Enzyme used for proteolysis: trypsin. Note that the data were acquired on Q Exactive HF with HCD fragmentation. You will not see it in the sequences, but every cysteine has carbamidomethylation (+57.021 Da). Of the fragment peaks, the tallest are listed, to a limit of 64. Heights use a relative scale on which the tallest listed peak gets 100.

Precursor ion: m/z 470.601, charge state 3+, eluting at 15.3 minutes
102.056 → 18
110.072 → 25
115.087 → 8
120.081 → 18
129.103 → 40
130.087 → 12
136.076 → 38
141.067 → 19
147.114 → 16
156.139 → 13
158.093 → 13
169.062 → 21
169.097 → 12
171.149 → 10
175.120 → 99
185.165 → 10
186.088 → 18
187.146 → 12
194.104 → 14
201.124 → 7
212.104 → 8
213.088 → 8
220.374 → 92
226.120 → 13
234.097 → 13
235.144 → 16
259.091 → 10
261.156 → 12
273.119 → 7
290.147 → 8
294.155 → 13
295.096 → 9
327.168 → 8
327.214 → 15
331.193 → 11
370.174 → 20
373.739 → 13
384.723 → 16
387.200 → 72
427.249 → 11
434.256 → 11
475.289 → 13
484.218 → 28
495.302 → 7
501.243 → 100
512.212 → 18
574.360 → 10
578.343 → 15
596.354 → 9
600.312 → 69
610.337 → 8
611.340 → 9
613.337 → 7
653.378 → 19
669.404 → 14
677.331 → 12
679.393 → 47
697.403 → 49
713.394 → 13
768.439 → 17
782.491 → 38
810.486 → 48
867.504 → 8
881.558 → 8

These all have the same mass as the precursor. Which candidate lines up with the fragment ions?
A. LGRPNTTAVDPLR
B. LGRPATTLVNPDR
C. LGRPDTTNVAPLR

Option B: LGRPATTLVNPDR.

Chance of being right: 0.99
Fragment annotation: 158.093 (y1-17) | 169.097 (int(PA)) | 175.120 (y1) | 194.104 (y3^2) | 212.104 (int(NP)) | 213.088 (int(PD)) | 273.119 (y2-17) | 290.147 (y2) | 327.214 (b3) | 370.174 (y3-17) | 387.200 (y3) | 484.218 (y4-17) | 495.302 (b5) | 501.243 (y4) | 578.343 (b6-18) | 596.354 (b6) | 600.312 (y5) | 611.340 (y11-18^2) | 669.404 (a7) | 679.393 (b7-18) | 697.403 (b7) | 713.394 (y6) | 782.491 (a8) | 810.486 (b8)